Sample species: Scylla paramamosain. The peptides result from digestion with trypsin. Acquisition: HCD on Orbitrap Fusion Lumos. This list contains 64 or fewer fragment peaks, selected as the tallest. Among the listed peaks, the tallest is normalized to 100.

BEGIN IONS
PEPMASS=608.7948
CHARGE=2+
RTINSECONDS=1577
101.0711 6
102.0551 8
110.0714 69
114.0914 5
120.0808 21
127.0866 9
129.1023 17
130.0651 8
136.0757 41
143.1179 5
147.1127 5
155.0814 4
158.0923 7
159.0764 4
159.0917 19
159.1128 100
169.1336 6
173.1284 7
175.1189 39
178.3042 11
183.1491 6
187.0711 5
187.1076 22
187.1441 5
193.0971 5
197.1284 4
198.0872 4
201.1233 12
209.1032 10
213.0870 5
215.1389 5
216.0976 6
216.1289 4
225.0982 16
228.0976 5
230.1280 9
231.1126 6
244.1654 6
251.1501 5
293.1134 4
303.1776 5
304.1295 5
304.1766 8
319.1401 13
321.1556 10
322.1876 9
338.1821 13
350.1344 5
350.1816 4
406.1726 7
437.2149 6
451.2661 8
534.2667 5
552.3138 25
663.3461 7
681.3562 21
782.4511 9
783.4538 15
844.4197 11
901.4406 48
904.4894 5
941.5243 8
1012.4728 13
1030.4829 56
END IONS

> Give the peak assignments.
y1 at 175.1189 | y2 at 338.1821 | y3 at 451.2661 | y4 at 552.3138 | y5 at 681.3562 | y6 at 844.4197 | y7 at 901.4406 | y8 at 1030.4829 | b2 at 187.1076 | y1-NH3 at 158.0923 | y2-NH3 at 321.1556 | y5-H2O at 663.3461 | y8-H2O at 1012.4728 | a2 at 159.1128 | internal EG-CO at 159.0764 | internal EG at 187.0711 | internal TL-CO at 187.1441 | internal TL-H2O at 197.1284 | internal TL at 215.1389 | internal YE at 293.1134 | internal EGY at 350.1344 | imm(E) at 102.0551 | imm(Y) at 136.0757

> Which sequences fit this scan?
SVEGYETLYR
Confidence: near certain

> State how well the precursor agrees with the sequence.
The error is -1.7 ppm relative to the theoretical m/z of 608.7959.

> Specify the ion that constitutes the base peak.
m/z 159.1128: a2, the first 2 residues (SV), charge 1+, minus CO.